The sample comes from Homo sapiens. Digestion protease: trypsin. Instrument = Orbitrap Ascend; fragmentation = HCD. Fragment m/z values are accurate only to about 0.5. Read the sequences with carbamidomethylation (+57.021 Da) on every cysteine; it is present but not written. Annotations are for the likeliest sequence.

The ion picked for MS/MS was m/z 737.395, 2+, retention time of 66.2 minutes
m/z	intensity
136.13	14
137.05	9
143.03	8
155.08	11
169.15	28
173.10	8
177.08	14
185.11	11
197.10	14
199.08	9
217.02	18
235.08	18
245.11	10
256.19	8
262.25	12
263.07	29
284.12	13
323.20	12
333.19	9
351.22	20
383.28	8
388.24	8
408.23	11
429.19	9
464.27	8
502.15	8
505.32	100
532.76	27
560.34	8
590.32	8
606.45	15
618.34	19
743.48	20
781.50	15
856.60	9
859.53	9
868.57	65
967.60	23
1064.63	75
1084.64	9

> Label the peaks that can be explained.
y1 155.08
y3 351.22
y4 408.23
y5 505.32
y6 618.34
y7 781.50
y8 868.57
y9 967.60
y10 1064.63
y10^2 532.76
b2 263.07
y3-H2O 333.19
b2-H2O 245.11
a2 235.08
y11^2 or b5 606.45
imm Y 136.13

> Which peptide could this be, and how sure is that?
FDFPVSYLPGPVK[Label:13C(6)15N(2)]
Match probability: 99%
Alternatives: none

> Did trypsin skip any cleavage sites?
No.

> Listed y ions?
y1, y3, y4, y5, y6, y7, y8, y9 and y10.

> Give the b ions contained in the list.
b2.